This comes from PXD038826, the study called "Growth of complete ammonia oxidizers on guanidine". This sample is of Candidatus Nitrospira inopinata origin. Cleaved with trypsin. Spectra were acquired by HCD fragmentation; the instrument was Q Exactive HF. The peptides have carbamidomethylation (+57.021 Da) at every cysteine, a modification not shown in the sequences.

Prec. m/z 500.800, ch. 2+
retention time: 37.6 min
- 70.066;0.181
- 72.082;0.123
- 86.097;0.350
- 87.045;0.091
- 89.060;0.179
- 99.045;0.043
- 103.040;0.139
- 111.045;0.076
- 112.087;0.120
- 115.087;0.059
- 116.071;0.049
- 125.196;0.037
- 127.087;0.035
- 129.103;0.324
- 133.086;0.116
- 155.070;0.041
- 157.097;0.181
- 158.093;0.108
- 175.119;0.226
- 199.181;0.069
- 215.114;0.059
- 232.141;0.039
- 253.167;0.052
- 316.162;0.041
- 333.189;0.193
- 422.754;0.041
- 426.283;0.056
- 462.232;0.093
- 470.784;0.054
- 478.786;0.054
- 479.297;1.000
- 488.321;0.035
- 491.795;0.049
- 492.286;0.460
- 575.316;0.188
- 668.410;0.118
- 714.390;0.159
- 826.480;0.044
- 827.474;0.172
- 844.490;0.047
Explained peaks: 175.119 (y(1)); 232.141 (y(2)); 333.189 (y(3)); 462.232 (y(4)); 575.316 (y(5)); 422.754 (y(7)^2); 157.097 (b(1)); 426.283 (b(3)); 668.410 (b(5)); 826.480 (b(7)); 158.093 (y(1)-17); 215.114 (y(2)-17); 316.162 (y(3)-17); 714.390 (y(6)-17); 827.474 (y(7)-17); 129.103 (a(1)); 491.795 (parent-18^2); 492.286 (parent-17^2); 86.097 (imm. L/I); 112.087 (imm. R-17)
Assignment: [+43.0058]-ILRLETGR (prob. 90%)
Calculated mass: 999.5825 Da
Bond coverage: 6 of 7
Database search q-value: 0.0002
Protein match: Polyribonucleotide nucleotidyltransferase (pnp, A0A0S4KMU0)
Protein positions: 13-20
Precursor neutral mass: 999.585 Da
Stretches of unproven order: L2-R3